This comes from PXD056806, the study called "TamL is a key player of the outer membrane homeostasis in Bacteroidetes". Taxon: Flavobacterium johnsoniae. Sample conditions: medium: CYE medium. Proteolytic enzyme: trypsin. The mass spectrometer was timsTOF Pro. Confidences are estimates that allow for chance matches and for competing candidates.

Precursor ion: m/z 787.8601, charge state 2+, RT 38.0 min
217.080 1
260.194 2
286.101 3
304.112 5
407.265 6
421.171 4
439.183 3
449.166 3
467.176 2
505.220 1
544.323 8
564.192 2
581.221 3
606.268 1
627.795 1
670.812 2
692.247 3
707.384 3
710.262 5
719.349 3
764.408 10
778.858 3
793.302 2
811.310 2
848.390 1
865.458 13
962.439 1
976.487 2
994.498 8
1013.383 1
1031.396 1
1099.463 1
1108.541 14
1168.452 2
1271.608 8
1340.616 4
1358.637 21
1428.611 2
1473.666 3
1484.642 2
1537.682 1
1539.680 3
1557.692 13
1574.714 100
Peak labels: y(2) +IK 260.194, y(3) +F 407.265, y(4) +H 544.323, y(5) +Y 707.384, y(6) +G 764.408, y(7) +T 865.458, y(8) +E 994.498, y(9) +N 1108.541, y(10) +Y 1271.608, y(11) +S 1358.637, y(12) +D 1473.666, b(2) +TD 217.080, b(3) +S 304.112, b(4) +Y 467.176, b(5) +N 581.221, b(6) +E 710.262, b(7) +T 811.310, b(9) +GY 1031.396, b(10) +H 1168.452, b(12) +FI 1428.611, y(8)-H2O 976.487, y(10)-NH3^2+ 627.795, y(11)-H2O 1340.616, y(11)-H2O^2+ 670.812, b(3)-H2O 286.101, b(4)-H2O 449.166, b(5)-NH3 564.192, b(6)-H2O 692.247, b(7)-H2O 793.302, b(9)-H2O 1013.383, a(4) 439.183, precursor-H2O^2+ 778.858, precursor 1574.714, int GYHF 505.220
Proposed peptide: TDSYNETGYHFIK - 0.99
PTMs: none
Elemental formula: C71H99N17O24
Bond coverage: 12 of 12
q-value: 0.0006
Protein: Starch-binding associating with outer membrane (SAMN05444388_101373, A0A1M5GES7)
Organism: Flavobacterium johnsoniae
Measured neutral mass: 1573.706 Da
Specificity: one end was not made by the enzyme
Order not shown by the fragments: none